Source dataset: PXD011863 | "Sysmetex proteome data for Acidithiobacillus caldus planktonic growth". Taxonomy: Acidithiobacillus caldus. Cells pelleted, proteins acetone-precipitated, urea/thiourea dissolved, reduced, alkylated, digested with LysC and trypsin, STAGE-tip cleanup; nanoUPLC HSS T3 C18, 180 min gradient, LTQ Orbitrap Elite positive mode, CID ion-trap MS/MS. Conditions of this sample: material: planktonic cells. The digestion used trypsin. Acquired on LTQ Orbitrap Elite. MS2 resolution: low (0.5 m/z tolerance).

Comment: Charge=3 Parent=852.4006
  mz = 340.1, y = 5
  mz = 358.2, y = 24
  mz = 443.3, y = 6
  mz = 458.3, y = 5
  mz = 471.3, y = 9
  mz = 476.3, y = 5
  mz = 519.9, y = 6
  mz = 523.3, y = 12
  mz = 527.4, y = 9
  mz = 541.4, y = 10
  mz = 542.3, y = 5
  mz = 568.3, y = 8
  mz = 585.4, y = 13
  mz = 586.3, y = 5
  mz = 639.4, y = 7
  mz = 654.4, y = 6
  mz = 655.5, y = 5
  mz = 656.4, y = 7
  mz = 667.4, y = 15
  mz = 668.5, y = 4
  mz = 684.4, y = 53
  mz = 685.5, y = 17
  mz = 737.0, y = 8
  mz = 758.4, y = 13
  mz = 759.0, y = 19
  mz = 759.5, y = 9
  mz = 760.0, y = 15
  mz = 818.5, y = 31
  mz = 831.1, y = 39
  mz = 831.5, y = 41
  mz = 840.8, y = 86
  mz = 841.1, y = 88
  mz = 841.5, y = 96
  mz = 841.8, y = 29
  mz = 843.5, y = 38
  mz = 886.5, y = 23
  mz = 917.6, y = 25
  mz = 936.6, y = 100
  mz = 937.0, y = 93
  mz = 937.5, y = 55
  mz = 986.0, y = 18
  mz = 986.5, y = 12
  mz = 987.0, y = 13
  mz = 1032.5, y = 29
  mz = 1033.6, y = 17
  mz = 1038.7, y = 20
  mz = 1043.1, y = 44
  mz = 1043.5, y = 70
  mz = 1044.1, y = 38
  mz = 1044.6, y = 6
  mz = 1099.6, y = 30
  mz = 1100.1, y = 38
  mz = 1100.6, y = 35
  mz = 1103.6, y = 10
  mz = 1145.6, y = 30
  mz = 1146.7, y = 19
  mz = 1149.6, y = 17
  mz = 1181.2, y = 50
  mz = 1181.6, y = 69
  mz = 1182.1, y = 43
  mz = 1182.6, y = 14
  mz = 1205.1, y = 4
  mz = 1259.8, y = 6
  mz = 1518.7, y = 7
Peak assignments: 340.1: b3-H2O, 358.2: b3, 443.3: a4, 471.3: b4, 476.3: y4-H2O, 568.3: b5-NH3, 585.4: b5, 586.3: b5 iso1, 656.4: a6, 667.4: b6-NH3, 668.5: b6-NH3 iso1, 684.4: b6, 685.5: b6 iso1, 758.4: y12(2+), 936.6: y16(2+), 986.0: y17(2+), 1043.1: y18(2+), 1099.6: y19(2+), 1181.2: y20(2+), 1205.1: b21(2+)
Match: GHYLNVTAPSPEEM(ox)YERAEFAK
Chance of being right: 90%
Modified residues: oxidation on M14; Elemental formula: C113H167N29O37S; Monoisotopic mass: 2554.1798 Da; Intensity explained: 26%; Bond coverage: 7 of 21; Protein match: Ribulose bisphosphate carboxylase large chain (cbbL, A0A1E7YS71); Location: 229-250; Protein's organism: Acidithiobacillus caldus; Neutral mass: 2554.180 Da; Stretches of unproven order: G1-H2, T7-S10, P11-A21